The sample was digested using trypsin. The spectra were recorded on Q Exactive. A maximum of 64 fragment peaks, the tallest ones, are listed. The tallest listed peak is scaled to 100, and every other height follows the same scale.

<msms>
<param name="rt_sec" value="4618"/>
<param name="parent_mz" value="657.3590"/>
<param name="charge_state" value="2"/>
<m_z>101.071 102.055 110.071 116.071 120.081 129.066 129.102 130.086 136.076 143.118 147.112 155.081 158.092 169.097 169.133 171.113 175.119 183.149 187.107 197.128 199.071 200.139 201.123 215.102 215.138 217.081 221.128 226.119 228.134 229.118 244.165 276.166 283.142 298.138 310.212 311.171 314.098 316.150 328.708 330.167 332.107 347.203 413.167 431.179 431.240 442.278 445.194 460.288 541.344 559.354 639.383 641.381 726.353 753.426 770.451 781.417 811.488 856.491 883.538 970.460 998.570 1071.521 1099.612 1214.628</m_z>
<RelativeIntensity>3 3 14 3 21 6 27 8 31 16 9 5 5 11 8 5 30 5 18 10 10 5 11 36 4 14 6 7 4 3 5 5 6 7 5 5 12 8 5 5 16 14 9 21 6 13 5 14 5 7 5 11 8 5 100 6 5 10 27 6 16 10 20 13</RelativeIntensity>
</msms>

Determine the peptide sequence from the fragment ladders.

The precursor's neutral mass is 1312.703 Da, given m/z 657.3590 and charge 2+.

Reading from the C-terminal end, the y series starts at water plus a proton (19.018):
y1 175.119: +156.101 = R
y2 276.166: +101.047 = T
y3 347.203: +71.037 = A
y4 460.288: +113.085 = L/I
y5 559.354: +99.066 = V
y7 770.451: +211.097 = a gap that could be N + P
y8 883.538: +113.087 = L/I
y9 998.570: +115.032 = D
y10 1099.612: +101.042 = T
y11 1214.628: +115.016 = D
The whole peptide (MH+) lies 99.08 above the last y ion, matching V

Here is the b series, read from the N-terminus and starting from a proton (1.007):
b2 215.102: +214.095 = a gap that could be D + V
b3 316.150: +101.048 = T
b4 431.179: +115.029 = D

What the steps support is VDTDL<211.097>VLATR; they leave the rest open. L stands for leucine or isoleucine, which have the same mass.

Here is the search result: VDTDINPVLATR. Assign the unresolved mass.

NP weighs 211.096, for the gap of 211.097.
Whole peptide: calculated 1312.699 Da, measured 1312.703.

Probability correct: 0.99
Peak identities: 770.451 y(7)+ | 215.102 b(2)+ | 175.119 y(1)+ | 883.538 y(8)+ | 431.179 b(4)+ | 1099.612 y(10)+ | 187.107 a(2)+ | 332.107 int(DTD) | 998.570 y(9)+ | 460.288 y(4)+ | 347.203 y(3)+ | 217.081 int(DT) | 442.278 y(4)-H2O+ | 1214.628 y(11)+ | 314.098 int(DTD-H2O) | 201.123 int(DI-CO) | 199.071 int(DT-H2O) | 197.128 int(PV) | 413.167 b(4)-H2O+ | 169.133 int(PV-CO) | 316.150 b(3)+ | 559.354 y(5)+ | 298.138 b(3)-H2O+ | 445.194 int(DTDI) | 310.212 int(PVL) | 328.708 y(6)++ | 158.092 y(1)-NH3+ | 200.139 int(IN-CO) | 311.171 int(NPV) | 276.166 y(2)+ | 639.383 y(6)-NH3+ | 753.426 y(7)-NH3+ | 330.167 int(TDI) | 541.344 y(5)-H2O+ | 228.134 int(IN) | 229.118 int(DI)